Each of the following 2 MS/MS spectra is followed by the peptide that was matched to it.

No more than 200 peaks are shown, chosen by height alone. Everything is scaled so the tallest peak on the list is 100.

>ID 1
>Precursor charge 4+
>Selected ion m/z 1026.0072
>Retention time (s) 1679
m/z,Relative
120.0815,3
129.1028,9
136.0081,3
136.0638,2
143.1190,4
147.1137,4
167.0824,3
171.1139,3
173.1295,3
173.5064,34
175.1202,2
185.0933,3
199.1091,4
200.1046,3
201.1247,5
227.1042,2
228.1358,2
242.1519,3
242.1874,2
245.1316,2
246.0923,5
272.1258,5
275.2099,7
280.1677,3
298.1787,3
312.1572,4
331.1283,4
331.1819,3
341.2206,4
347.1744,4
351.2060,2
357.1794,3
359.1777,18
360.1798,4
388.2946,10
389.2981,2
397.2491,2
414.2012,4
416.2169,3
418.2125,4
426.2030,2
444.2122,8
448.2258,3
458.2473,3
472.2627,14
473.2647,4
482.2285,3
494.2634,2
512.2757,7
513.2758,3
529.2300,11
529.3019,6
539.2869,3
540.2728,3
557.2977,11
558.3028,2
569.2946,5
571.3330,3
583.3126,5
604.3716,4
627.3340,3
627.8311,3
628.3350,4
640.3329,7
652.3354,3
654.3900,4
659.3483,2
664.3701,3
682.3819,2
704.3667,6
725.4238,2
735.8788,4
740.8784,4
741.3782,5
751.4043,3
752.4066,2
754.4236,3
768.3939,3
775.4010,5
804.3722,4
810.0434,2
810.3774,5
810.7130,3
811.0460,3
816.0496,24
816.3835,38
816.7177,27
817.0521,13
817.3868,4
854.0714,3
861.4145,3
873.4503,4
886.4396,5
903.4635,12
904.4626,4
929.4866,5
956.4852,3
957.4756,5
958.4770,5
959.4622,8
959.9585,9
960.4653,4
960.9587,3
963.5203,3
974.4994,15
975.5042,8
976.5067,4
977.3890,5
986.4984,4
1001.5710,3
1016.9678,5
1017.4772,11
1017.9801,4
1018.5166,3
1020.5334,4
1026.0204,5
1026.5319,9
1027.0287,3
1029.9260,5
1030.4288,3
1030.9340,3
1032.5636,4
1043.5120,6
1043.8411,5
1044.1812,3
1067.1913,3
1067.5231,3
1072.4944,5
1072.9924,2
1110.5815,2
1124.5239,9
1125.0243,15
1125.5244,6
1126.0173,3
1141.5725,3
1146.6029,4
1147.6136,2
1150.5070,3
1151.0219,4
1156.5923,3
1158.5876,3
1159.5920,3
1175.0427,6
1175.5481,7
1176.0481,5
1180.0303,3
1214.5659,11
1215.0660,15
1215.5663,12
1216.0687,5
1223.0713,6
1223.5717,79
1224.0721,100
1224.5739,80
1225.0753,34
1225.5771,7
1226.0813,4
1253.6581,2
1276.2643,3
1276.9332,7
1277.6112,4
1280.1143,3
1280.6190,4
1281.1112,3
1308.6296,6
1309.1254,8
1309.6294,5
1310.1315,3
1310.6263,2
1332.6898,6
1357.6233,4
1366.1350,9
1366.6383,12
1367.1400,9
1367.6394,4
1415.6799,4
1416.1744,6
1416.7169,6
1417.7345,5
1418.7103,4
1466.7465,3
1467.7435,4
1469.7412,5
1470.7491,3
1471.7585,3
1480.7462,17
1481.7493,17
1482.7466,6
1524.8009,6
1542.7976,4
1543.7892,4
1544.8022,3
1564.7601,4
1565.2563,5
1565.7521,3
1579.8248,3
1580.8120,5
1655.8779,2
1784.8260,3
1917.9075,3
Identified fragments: [(147.11, "y1"), (275.21, "y2"), (388.29, "y3"), (604.37, "y5"), (1032.56, "y9"), (1146.60, "y10"), (1332.69, "y11"), (1469.74, "y12"), (1917.91, "y16"), (959.46, "y16^2"), (1016.97, "y17^2"), (1124.52, "y19^2"), (1175.04, "y20^2"), (1223.57, "y21^2"), (816.05, "y21^3"), (1280.11, "y22^2"), (1308.63, "y23^2"), (1366.14, "y24^2"), (1415.68, "y25^2"), (201.12, "b2"), (444.21, "b4"), (557.30, "b5"), (704.37, "b6"), (775.40, "b7"), (903.46, "b8"), (974.50, "b9"), (1158.59, "b11"), (1542.80, "b15"), (1655.88, "b16"), (129.10, "y1-H2O"), (472.26, "y8-H2O^2"), (1072.49, "y18-NH3^2"), (1214.57, "y21-H2O^2"), (1357.62, "y24-NH3^2"), (312.16, "b3-H2O"), (426.20, "b4-H2O"), (539.29, "b5-H2O"), (540.27, "b5-NH3"), (886.44, "b8-NH3"), (956.49, "b9-H2O"), (957.48, "b9-NH3"), (1253.66, "b12-H2O"), (173.13, "a2"), (416.22, "a4"), (529.30, "a5"), (143.12, "int(GL-CO)"), (167.08, "int(PS-H2O)"), (171.11, "int(GL)"), (185.09, "int(PS)"), (199.11, "int(PT)"), (200.10, "int(AQ)"), (228.14, "int(NI)"), (242.19, "int(LK)"), (272.13, "int(VDG)"), (280.17, "int(PSI-H2O)"), (298.18, "int(PSI)"), (331.13, "int(SEN)"), (347.17, "int(FAQ)"), (357.18, "int(ENI)"), (397.25, "int(PSIV)"), (414.20, "int(PTSQ)"), (418.21, "int(FAQA)"), (512.28, "int(PSIVD)"), (529.23, "int(PTSQN(deam))"), (569.29, "int(PSIVDG)"), (120.08, "immonium F"), (389.30, "y3+i"), (513.28, "int(PSIVD)+i"), (558.30, "b5+i"), (816.38, "y21^3+i"), (816.72, "y21^3+2i"), (817.05, "y21^3+3i"), (904.46, "b8+i"), (958.48, "b9-NH3+i"), (959.96, "y16^2+i"), (960.47, "y16^2+2i"), (960.96, "y16^2+3i"), (975.50, "b9+i"), (976.51, "b9+2i"), (1017.48, "y17^2+i"), (1017.98, "y17^2+2i"), (1072.99, "y18-NH3^2+i"), (1125.02, "y19^2+i"), (1125.52, "y19^2+2i"), (1126.02, "y19^2+3i"), (1147.61, "y10+i"), (1159.59, "b11+i"), (1175.55, "y20^2+i"), (1176.05, "y20^2+2i"), (1215.07, "y21-H2O^2+i"), (1215.57, "y21-H2O^2+2i"), (1216.07, "y21-H2O^2+3i"), (1224.07, "y21^2+i"), (1224.57, "y21^2+2i"), (1225.08, "y21^2+3i"), (1280.62, "y22^2+i"), (1281.11, "y22^2+2i"), (1309.13, "y23^2+i"), (1309.63, "y23^2+2i"), (1310.13, "y23^2+3i"), (1366.64, "y24^2+i"), (1367.14, "y24^2+2i"), (1367.64, "y24^2+3i"), (1416.17, "y25^2+i"), (1470.75, "y12+i"), (1471.76, "y12+2i"), (1543.79, "b15+i"), (1544.80, "b15+2i")]
First choice: LSENIFAQAPSIVDGLPTSQN(deam)GFEDHWNAEEVTDLKK - high

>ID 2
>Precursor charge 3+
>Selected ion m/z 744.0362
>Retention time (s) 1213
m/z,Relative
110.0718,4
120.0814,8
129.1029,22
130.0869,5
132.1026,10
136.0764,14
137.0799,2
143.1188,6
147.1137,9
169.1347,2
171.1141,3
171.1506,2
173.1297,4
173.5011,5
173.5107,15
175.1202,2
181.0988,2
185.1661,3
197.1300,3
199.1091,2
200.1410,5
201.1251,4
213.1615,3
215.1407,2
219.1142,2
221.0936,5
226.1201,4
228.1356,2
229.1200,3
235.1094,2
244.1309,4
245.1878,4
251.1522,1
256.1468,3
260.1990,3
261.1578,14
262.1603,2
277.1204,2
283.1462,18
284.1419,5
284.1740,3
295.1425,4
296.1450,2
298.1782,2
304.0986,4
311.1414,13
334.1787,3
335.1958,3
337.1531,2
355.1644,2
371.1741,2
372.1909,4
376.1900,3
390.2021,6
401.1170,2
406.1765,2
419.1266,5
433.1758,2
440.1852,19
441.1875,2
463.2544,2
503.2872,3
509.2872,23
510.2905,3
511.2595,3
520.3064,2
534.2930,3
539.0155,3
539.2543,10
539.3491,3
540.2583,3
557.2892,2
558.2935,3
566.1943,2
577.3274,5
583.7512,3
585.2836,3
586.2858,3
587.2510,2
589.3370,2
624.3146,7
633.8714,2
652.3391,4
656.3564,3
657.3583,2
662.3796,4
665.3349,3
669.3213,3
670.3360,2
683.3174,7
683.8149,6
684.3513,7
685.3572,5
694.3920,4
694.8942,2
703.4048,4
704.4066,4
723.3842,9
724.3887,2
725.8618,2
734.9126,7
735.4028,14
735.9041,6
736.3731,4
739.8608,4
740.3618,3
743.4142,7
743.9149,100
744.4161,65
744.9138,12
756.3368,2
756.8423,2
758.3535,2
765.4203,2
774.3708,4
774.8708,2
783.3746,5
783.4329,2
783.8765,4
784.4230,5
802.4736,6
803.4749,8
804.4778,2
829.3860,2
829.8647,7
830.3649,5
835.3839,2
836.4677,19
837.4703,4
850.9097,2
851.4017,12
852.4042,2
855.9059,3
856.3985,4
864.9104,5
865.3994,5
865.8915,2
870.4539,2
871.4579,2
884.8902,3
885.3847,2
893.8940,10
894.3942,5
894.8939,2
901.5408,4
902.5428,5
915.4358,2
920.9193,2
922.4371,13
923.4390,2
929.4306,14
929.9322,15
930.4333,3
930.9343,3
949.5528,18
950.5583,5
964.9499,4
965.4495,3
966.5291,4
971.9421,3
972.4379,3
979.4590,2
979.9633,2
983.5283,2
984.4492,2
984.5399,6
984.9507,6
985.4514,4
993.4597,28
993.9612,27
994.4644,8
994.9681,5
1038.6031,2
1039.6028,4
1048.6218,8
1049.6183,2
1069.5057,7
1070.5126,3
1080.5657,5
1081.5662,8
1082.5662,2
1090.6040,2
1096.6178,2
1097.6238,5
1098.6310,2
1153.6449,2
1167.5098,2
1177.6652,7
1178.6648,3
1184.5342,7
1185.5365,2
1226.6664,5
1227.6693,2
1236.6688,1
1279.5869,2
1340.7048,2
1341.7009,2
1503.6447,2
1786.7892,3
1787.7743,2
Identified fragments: [(132.10, "y1"), (245.19, "y2"), (200.14, "b2"), (915.44, "b8"), (683.32, "b12^2"), (739.86, "b13^2"), (783.37, "b14^2"), (864.91, "b15^2"), (929.43, "b16^2"), (964.95, "b17^2"), (993.46, "b18^2"), (774.37, "b14-H2O^2"), (855.91, "b15-H2O^2"), (856.40, "b15-NH3^2"), (920.92, "b16-NH3^2"), (984.45, "b18-H2O^2"), (984.95, "b18-NH3^2"), (110.07, "immonium H"), (136.08, "immonium Y"), (137.08, "immonium Y+i"), (683.81, "b12^2+i"), (740.36, "b13^2+i"), (774.87, "b14-H2O^2+i"), (783.88, "b14^2+i"), (929.93, "b16^2+i"), (930.43, "b16^2+2i"), (930.93, "b16^2+3i"), (965.45, "b17^2+i"), (985.45, "b18-NH3^2+i"), (993.96, "b18^2+i"), (994.46, "b18^2+2i"), (994.97, "b18^2+3i")]
First choice: AKPWSTDENQAHISYEAGIL - fairly high

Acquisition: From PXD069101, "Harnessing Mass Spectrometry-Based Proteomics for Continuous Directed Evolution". The sample was taken from Saccharomyces cerevisiae. Sample details: method: nano C18 LC, Orbitrap Fusion DDA, label-free. The digesting enzyme was trypsin. Fragmentation: HCD.